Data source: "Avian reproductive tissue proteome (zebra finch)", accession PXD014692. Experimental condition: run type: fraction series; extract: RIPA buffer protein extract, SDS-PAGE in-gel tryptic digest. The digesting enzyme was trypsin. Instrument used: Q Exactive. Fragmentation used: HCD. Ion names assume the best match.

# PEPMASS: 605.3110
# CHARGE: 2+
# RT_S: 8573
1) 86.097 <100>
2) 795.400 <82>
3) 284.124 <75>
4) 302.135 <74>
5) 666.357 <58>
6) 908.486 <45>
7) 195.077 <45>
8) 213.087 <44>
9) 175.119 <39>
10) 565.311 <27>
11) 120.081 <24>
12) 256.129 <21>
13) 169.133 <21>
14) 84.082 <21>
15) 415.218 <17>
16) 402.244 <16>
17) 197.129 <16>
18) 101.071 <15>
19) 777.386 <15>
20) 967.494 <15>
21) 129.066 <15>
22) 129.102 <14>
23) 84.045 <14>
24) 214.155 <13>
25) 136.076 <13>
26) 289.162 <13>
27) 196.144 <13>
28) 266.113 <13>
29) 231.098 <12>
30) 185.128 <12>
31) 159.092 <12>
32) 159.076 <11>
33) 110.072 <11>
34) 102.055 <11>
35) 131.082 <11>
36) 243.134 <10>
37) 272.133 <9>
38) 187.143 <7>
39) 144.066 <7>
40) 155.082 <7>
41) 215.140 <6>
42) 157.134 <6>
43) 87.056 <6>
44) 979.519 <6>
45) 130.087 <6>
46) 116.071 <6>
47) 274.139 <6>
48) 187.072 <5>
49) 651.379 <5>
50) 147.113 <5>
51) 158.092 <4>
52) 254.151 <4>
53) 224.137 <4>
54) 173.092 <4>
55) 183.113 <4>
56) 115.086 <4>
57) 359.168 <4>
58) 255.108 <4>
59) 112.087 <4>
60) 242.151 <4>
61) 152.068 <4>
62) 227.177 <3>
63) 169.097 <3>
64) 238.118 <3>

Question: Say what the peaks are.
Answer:
175.12	y1 +R
289.16	y2 +N
402.24	y3 +I
565.31	y4 +Y
666.36	y5 +T
795.40	y6 +E
908.49	y7 +L
979.52	y8 +A
144.07	b1 +[Acetyl]-T
231.10	b2 +S
302.14	b3 +A
415.22	b4 +L
158.09	y1-NH3
272.13	y2-NH3
777.39	y6-H2O
213.09	b2-H2O
284.12	b3-H2O
116.07	a1
274.14	a3
131.08	int(SA-CO)
157.13	int(AL-CO)
159.08	int(SA)
185.13	int(AL)
215.14	int(LE-CO)
243.13	int(LE)
84.05	imm E-H2O
86.10	imm L/I
87.06	imm N
102.06	imm E
112.09	imm R-NH3
136.08	imm Y

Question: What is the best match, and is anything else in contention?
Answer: [Acetyl]-TSALETYINR
How sure: very strong